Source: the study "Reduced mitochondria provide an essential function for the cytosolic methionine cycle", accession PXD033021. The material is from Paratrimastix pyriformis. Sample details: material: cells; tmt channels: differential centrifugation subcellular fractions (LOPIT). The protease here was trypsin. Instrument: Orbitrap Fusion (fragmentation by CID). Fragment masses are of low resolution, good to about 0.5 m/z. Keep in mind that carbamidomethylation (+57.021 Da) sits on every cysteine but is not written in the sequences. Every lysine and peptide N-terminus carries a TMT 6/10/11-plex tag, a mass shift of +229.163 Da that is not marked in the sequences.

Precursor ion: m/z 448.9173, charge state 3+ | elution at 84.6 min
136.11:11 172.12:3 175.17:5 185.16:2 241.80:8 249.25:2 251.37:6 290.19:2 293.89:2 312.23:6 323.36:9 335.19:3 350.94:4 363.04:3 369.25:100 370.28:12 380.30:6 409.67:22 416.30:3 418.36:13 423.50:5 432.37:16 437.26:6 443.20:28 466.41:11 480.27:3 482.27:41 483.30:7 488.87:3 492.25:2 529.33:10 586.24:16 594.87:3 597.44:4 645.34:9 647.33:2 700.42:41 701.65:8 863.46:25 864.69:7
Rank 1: WIGNYLGHR
Posterior probability: 99%
Calculated mass: 1343.7301 Da | Mass error: -0.1 ppm | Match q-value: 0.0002 | Species: Paratrimastix pyriformis | Precursor neutral mass: 1343.730 Da | Residues the ladder does not order: none
Peaks accounted for:
* 369.25 = y3
* 482.27 = y4
* 700.42 = b4
* 443.20 = p-H2O^3
* 863.46 = b5
* 586.24 = b3 or b8^2
* 432.37 = b5^2
* 370.28 = y3 isotope
* 136.11 = imm. Y
* 529.33 = b2
* 323.36 = y5^2
* 645.34 = y5
* 241.80 = y4^2
* 483.30 = y4 isotope
* 312.23 = y2
* 380.30 = y6^2
* 175.17 = y1
* 350.94 = b4^2
* 416.30 = b1
* 488.87 = b6^2
* 185.16 = y3^2